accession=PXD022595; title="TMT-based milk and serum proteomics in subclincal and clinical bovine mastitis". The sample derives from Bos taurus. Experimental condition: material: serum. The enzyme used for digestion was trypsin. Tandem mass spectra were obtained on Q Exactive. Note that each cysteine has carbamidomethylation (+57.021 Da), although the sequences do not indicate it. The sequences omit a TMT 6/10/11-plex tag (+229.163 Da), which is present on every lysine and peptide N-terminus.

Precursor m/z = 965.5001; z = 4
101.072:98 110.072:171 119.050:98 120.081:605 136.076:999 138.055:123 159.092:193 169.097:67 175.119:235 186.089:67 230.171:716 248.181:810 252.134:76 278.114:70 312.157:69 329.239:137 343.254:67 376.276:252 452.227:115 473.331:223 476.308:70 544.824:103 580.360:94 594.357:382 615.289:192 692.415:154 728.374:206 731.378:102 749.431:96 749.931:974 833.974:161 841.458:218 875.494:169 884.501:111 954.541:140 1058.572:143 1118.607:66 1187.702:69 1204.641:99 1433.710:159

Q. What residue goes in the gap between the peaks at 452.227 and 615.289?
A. With a residue mass of 163.063, tyrosine (Y) matches the gap of 163.062.

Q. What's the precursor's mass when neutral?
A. The value is 3857.971 Da, the product of (m/z − 1.00728) and 4.

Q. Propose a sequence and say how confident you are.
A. {"IEGSDKVPVDPATYGQFYGGDSYIILYNYR": 0.99}

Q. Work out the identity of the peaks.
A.
imm Y: 136.08
b10(2+): 749.93
cleaved tag: 230.17
imm F: 120.08
b7(2+): 594.36
y1: 175.12
y6: 841.46
y5: 728.37
y4: 615.29
b13-H2O(2+): 875.49
b12(2+): 833.97
y12: 1433.71
b9(2+): 692.42
b16(2+): 1058.57
y7: 954.54
y3: 452.23
b13(2+): 884.50
b6(2+): 544.82
b5: 731.38
y9: 1204.64
imm Q: 101.07
YN internal: 278.11
PVD internal: 312.16
b7: 1187.70
PA internal: 169.10
GQ internal: 186.09
b1: 343.25

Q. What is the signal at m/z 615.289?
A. It is y4 at m/z 615.289: the last 4 residues (YNYR), charge 1+.